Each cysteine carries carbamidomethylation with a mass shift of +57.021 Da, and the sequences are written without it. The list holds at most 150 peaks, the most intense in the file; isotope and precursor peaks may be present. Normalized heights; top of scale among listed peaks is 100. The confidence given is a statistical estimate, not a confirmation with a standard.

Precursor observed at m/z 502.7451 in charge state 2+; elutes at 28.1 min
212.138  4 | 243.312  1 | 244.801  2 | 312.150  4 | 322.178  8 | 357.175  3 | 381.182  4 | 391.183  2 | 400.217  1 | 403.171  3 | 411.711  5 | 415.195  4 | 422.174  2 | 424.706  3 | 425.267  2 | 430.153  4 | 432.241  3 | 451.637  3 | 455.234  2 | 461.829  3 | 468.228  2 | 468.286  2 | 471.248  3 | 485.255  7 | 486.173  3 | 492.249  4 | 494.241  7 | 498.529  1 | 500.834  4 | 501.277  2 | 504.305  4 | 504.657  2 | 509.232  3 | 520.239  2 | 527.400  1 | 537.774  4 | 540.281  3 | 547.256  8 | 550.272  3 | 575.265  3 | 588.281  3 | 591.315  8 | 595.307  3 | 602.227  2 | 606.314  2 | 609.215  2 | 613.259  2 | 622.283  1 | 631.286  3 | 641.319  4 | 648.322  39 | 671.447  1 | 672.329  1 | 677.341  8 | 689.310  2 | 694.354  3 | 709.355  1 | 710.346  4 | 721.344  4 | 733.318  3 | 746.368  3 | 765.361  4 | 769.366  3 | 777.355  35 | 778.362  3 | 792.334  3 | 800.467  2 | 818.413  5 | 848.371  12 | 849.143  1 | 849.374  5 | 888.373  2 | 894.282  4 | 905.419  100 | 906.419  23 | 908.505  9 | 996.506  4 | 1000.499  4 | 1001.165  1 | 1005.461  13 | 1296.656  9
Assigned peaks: 485.255 [y(3)]; 648.322 [y(4)]; 777.355 [y(5)]; 424.706 [y(6)++]; 905.419 [y(7)]; 357.175 [b(4)]; 520.239 [b(5)]; 468.228 [y(3)-NH3]; 631.286 [y(4)-NH3]; 888.373 [y(7)-NH3]; 492.249 [a(5)]; 494.241 [precursor-NH3++]; 778.362 [y(5) isotope]; 906.419 [y(7) isotope]
Call: VGAEYYFR - almost certain, 99%
Modifications: none; Chemical formula: C48H65N11O13; Theoretical neutral mass: 1003.4763 Da; Precursor error: -0.7 ppm; Share of listed intensity explained: 49%; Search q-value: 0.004; Protein match: YaiO beta-barrel domain-containing protein (Fjoh_3923, A5FCY8); Position in protein: 259-266

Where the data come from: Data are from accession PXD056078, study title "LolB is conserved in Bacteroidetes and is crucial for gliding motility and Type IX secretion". Material from Flavobacterium johnsoniae was analysed. Proteolysis was carried out with trypsin. What were the spectra measured on? timsTOF Pro.